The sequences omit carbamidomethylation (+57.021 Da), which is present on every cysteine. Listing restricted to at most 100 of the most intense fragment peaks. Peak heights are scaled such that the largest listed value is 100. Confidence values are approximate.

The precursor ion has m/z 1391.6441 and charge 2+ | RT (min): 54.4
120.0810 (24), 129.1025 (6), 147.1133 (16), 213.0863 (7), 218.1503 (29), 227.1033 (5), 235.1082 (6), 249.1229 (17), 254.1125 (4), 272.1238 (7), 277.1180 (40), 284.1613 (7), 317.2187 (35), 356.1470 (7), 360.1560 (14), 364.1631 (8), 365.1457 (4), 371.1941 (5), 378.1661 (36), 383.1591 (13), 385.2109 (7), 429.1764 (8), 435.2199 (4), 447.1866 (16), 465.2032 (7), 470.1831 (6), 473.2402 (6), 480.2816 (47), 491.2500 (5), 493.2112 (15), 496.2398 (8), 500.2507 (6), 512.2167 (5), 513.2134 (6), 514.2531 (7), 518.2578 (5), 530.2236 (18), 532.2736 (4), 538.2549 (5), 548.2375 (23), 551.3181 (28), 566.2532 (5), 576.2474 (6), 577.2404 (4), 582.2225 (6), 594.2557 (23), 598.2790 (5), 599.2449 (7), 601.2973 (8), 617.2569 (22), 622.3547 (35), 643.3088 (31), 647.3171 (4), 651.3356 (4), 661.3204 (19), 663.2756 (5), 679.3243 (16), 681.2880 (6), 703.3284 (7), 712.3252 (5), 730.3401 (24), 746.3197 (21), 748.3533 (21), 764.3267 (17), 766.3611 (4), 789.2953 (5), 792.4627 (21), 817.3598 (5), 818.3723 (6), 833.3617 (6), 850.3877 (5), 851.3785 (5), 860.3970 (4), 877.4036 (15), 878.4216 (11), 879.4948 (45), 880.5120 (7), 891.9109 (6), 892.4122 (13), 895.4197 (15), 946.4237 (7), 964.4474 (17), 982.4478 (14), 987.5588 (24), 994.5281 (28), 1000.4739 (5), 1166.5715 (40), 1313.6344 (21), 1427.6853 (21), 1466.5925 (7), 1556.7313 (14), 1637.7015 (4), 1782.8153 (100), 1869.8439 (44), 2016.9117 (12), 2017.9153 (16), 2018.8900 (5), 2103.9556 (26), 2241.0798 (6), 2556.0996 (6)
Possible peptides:
- FETSTLSFSPEENFGDDSGLAAYVAK [0.99]
PTMs: none
Chemical formula: C124H180N28O45
Theoretical neutral mass: 2781.2657 Da
Error: +2.8 ppm
From protein: 2-Hydroxyacid oxidase 1 (HAO1, Q9UJM8)
Order not fixed by the main ion series: F1-E2, P10-E11, G15-D16, G19-L20
Peak identities:
- 1782.8153: y(17)
- 480.2816: y(4)
- 879.4948: y(9)
- 1869.8439: y(18)
- 1166.5715: y(12)
- 277.1180: b(2)
- 378.1661: b(3)
- 622.3547: y(6)
- 317.2187: y(3)
- 218.1503: y(2)
- 551.3181: y(5)
- 994.5281: y(10)
- 2103.9556: y(20)
- 120.0810: imm F
- 548.2375: b(5)-H2O
- 617.2569: internal PEENF
- 792.4627: y(8)
- 748.3533: b(7)-H2O
- 1313.6344: y(13)
- 1427.6853: y(14)
- 661.3204: b(6)-H2O
- 249.1229: a(2)
- 147.1133: y(1)
- 2017.9153: y(19) isotope
- 447.1866: b(4)-H2O
- 679.3243: b(6)
- 895.4197: b(8)-H2O
- 1556.7313: y(15)
- 360.1560: b(3)-H2O
- 982.4478: b(9)-H2O
- 2016.9117: y(19)
- 356.1470: internal PEE
- 465.2032: b(4)
- 235.1082: internal SF
- 129.1025: y(1)-H2O
- 891.9109: y(17) 2+
- 566.2532: b(5)
- 1000.4739: b(9)
- 227.1033: internal PE
- 538.2549: a(5)
- 766.3611: b(7)
- 651.3356: a(6)

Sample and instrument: This sample is of Homo sapiens origin. The fragments were produced by HCD.